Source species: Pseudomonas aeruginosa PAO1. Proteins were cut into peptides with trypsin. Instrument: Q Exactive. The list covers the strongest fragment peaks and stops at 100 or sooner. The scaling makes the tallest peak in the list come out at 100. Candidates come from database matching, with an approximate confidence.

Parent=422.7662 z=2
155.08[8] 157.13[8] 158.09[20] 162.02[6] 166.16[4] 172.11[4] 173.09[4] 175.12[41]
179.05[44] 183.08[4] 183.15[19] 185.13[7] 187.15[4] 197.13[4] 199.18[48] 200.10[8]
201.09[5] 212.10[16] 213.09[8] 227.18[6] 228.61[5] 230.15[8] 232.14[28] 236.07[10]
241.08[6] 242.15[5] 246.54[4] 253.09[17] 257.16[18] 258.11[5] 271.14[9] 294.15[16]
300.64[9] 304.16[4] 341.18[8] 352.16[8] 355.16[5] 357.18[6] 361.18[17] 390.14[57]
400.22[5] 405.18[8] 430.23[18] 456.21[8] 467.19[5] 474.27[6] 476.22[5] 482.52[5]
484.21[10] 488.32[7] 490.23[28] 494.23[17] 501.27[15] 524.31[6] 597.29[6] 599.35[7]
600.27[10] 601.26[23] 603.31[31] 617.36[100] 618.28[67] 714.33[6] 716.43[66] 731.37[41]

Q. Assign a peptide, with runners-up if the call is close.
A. KVETIVR (prob. 95%)

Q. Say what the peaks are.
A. 158.09 is y1-NH3 | 175.12 is y1 | 257.16 is y2-NH3 | 488.32 is y4 | 599.35 is y5-H2O | 617.36 is y5 | 716.43 is y6